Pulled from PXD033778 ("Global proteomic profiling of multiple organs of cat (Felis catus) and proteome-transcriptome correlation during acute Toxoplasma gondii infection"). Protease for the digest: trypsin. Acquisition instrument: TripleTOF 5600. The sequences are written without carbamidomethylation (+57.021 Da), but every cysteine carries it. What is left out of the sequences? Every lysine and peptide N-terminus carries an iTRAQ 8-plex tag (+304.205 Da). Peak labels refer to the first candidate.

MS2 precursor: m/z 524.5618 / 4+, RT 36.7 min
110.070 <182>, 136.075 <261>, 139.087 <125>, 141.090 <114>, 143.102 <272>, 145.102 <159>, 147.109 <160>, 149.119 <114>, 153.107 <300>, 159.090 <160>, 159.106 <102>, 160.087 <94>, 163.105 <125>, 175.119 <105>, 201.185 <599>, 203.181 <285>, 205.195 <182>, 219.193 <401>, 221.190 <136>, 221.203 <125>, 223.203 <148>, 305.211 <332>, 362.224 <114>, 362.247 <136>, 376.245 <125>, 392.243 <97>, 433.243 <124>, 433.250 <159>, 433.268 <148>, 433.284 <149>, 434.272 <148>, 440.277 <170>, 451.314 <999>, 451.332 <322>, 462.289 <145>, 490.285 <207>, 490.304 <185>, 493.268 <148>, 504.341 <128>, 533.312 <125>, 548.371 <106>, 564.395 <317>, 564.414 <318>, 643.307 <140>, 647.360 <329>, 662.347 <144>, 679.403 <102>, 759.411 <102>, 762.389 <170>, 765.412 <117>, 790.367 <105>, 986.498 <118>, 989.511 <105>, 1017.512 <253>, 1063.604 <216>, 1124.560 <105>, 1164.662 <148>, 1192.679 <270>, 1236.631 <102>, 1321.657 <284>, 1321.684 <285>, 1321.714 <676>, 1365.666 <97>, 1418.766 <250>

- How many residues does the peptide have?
  12 amino acid residues.

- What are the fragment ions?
  y1 +K = 451.314, y2 +L = 564.395, b1 +Q = 433.268, b3 +VF = 679.403, b6 +LRD = 1063.604, b7 +E = 1192.679, b8 +E = 1321.714, b9 +P = 1418.766, a2 = 504.341, a7 = 1164.662, tag ion = 305.211

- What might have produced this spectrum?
  QVFLRDEEPLLK, probability 99%

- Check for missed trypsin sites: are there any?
  Cleavage did not occur after R5; the total is 1.